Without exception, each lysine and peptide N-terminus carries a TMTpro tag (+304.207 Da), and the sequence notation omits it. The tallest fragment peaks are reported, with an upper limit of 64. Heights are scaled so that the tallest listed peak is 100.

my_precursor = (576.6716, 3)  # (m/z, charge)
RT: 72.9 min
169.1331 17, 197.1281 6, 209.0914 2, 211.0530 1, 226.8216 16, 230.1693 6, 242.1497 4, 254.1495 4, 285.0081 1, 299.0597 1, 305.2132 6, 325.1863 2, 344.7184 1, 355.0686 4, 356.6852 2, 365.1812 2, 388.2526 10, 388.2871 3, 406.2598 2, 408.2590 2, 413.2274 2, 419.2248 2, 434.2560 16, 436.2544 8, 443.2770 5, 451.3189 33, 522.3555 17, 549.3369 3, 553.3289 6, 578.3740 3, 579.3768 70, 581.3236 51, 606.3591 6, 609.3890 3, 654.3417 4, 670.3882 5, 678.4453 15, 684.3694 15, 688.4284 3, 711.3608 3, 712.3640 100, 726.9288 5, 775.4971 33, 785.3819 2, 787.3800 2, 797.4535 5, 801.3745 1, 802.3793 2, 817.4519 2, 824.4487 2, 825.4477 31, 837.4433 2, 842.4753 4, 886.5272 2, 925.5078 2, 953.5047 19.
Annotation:
* 451.3189 = y1 +K
* 522.3555 = y2 +A
* 579.3768 = y3 +G
* 678.4453 = y4 +V
* 775.4971 = y5 +P
* 388.2526 = y5 2+
* 434.2560 = b1 +E
* 581.3236 = b2 +F
* 712.3640 = b3 +M
* 825.4477 = b4 +I
* 953.5047 = b5 +Q
* 886.5272 = y6-NH3
* 406.2598 = a1
* 553.3289 = a2
* 684.3694 = a3
* 797.4535 = a4
* 925.5078 = a5
* 169.1331 = internal-PV-CO
* 197.1281 = internal-PV
* 242.1497 = internal-IQ
* 254.1495 = internal-PVG
* 325.1863 = internal-QPV
* 305.2132 = cleaved tag
Ranking:
1. EFMIQPVGAK - 99%
Modified residues: only the fixed ones; Molecular formula: C67[13C]14H132N14[15N]4O20S; Calculated mass: 1726.9937 Da; Precursor mass error: -0.4 ppm; Share of listed intensity explained: 81%; Backbone bonds with an ion: 9 of 9; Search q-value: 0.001

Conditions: Digestion: trypsin. The experiment used Orbitrap Fusion Lumos as its mass spectrometer.